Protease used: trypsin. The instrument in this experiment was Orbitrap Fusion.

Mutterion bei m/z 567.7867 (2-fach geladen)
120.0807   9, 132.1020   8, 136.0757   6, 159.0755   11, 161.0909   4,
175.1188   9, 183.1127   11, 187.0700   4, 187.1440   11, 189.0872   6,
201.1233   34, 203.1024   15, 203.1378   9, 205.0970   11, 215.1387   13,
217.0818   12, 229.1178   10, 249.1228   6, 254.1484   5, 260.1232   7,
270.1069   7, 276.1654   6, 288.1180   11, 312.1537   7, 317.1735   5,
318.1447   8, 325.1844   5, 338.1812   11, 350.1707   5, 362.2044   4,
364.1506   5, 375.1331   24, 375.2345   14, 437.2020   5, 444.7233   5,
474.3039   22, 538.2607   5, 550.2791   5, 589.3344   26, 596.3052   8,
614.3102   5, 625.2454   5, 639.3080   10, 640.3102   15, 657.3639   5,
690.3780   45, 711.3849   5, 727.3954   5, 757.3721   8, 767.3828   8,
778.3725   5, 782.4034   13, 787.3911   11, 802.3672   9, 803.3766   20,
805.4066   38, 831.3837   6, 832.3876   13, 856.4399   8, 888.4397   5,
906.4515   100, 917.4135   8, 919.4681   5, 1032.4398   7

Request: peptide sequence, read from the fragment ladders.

At charge 2+, a precursor m/z of 567.7867 gives a neutral mass of 1133.559 Da.

The y ions, taken from the C-terminus, build up from water plus a proton (19.018):
y1 175.1188: +156.1010 = R
y2 276.1654: +101.0466 = T
y3 375.2345: +99.0691 = V
y4 474.3039: +99.0694 = V
y5 589.3344: +115.0305 = D
y6 690.3780: +101.0436 = T
y7 805.4066: +115.0286 = D
y8 906.4515: +101.0449 = T
Beyond the last y ion, up to the whole peptide (MH+): 228.11 = a gap that may be D + L/I, or E + V (this step gives no order)

Partial sequence: (228.11 Da)TDTDVVTR.

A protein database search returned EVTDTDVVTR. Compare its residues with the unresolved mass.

EV weighs 228.111, for the gap of 228.11.
Peptide mass: 1133.556 Da (calculated).

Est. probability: 99%
Peak annotations: y1 (175.1188), internal TD-CO (189.0872), a2 (201.1233), internal TD (217.0818), b2 (229.1178), y2 (276.1654), b3-H2O (312.1537), y3 (375.2345), y8-H2O^2+ (444.7233), y4 (474.3039), y5 (589.3344), y6 (690.3780), y7-H2O (787.3911), y7 (805.4066), y8-H2O (888.4397), y8 (906.4515)